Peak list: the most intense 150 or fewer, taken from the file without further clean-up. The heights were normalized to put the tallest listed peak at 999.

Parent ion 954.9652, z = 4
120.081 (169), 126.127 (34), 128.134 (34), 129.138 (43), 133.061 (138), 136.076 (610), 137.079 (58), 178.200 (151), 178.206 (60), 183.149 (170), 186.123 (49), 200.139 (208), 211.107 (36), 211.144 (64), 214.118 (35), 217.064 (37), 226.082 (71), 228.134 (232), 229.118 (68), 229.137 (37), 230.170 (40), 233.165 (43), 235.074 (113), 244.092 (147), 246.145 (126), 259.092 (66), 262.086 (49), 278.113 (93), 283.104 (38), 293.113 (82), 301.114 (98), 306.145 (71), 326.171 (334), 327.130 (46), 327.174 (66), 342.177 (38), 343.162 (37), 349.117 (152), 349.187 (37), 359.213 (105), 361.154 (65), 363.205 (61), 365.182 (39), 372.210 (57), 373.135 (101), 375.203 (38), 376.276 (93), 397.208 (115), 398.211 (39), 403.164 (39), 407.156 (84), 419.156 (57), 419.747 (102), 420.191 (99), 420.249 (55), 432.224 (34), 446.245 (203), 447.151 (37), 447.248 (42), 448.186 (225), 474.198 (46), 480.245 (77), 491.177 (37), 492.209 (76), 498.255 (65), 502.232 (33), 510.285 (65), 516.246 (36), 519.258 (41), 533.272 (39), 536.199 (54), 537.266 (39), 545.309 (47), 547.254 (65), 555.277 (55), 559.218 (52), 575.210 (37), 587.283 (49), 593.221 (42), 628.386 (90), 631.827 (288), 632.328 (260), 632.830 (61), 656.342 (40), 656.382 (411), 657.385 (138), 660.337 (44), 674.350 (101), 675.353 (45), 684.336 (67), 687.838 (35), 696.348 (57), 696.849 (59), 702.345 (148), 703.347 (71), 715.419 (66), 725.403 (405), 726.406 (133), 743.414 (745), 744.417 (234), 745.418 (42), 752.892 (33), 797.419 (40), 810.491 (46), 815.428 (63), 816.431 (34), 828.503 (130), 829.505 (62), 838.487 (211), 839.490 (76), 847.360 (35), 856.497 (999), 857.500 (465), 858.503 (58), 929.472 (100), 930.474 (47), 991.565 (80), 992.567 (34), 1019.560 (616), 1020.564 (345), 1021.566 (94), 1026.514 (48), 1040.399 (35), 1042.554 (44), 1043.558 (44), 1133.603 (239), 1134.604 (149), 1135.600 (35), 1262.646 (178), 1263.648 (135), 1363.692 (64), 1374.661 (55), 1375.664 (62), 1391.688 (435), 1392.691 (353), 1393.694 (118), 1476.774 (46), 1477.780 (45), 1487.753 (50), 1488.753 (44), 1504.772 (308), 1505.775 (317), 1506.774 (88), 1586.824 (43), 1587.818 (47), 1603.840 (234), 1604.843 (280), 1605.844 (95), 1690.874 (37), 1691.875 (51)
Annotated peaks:
  120.081 immonium F
  126.127 tag reporter
  128.134 tag reporter
  129.138 tag reporter
  133.061 y1
  136.076 immonium Y
  137.079 immonium Y 13C
  183.149 internal PL-CO
  186.123 internal NV-CO
  211.144 internal PL
  214.118 internal NV
  217.064 internal SM[Oxidation]-H2O
  226.082 internal NE-H2O
  228.134 y2-H2O
  229.118 y2-NH3
  229.137 y2-H2O 13C
  230.170 intact tag
  235.074 internal SM[Oxidation]
  244.092 internal NE
  246.145 y2
  259.092 internal EE
  262.086 internal M[Oxidation]N
  278.113 internal YN
  293.113 internal YE
  301.114 internal QGD
  306.145 internal TGF
  326.171 internal PID
  327.174 internal PID 13C
  342.177 y3-H2O
  343.162 y3-NH3
  349.117 internal SM[Oxidation]N
  359.213 b1
  361.154 internal M[Oxidation]NV
  373.135 internal NEE
  375.203 internal FIN
  397.208 internal PIDA
  398.211 internal PIDA 13C
  407.156 internal YNE
  432.224 internal GFIN
  446.245 b2
  447.248 b2 13C
  448.186 internal VSM[Oxidation]N
  498.255 internal PIDAT
  536.199 internal YNEE
  555.277 internal PIDATG
  628.386 a4
  656.382 b4
  657.385 b4 13C
  660.337 y6-NH3
  715.419 a5
  725.403 b5-H2O
  726.406 b5-H2O 13C
  743.414 b5
  744.417 b5 13C
  745.418 b5 13C2
  828.503 a6
  829.505 a6 13C
  838.487 b6-H2O
  839.490 b6-H2O 13C
  856.497 b6
  857.500 b6 13C
  858.503 b6 13C2
  991.565 a7
  992.567 a7 13C
  1019.560 b7
  1020.564 b7 13C
  1021.566 b7 13C2
  1133.603 b8
  1134.604 b8 13C
  1135.600 b8 13C2
  1262.646 b9
  1263.648 b9 13C
  1363.692 a10
  1374.661 b10-NH3
  1375.664 b10-NH3 13C
  1391.688 b10
  1392.691 b10 13C
  1393.694 b10 13C2
  1476.774 a11
  1477.780 a11 13C
  1487.753 b11-NH3
  1488.753 b11-NH3 13C
  1504.772 b11
  1505.775 b11 13C
  1506.774 b11 13C2
  1586.824 b12-NH3
  1587.818 b12-NH3 13C
  1603.840 b12
  1604.843 b12 13C
  1605.844 b12 13C2
  1690.874 b13
  1691.875 b13 13C
Proposed peptide: [TMT6plex]-ESPLSLYNEELVSM[Oxidation]NVQGDYEPIDATGFININ (high, 90%)
Molecular formula: C165[13C]4H259N38[15N]O59S; Monoisotopic mass: 3815.8291 Da; Matched intensity: 78%; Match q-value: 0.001; Source protein: Argininosuccinate synthase (Ass1, P16460); Residues: 364-395; Precursor neutral mass: 3815.832 Da; Residues the ladder does not order: P3-L4, M14-N30

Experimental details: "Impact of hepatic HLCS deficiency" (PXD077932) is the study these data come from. The biological material was derived from Mus musculus. Recorded for this sample: run type: fraction series; material: liver; genotype: Hlcs floxed; time: 24 h fasted; tmt mix: eGFP-injected control and iCre-injected Hlcs liver knockout; fraction: 15. The peptides result from digestion with trypsin. How were the spectra acquired? On Orbitrap Fusion Lumos, using HCD.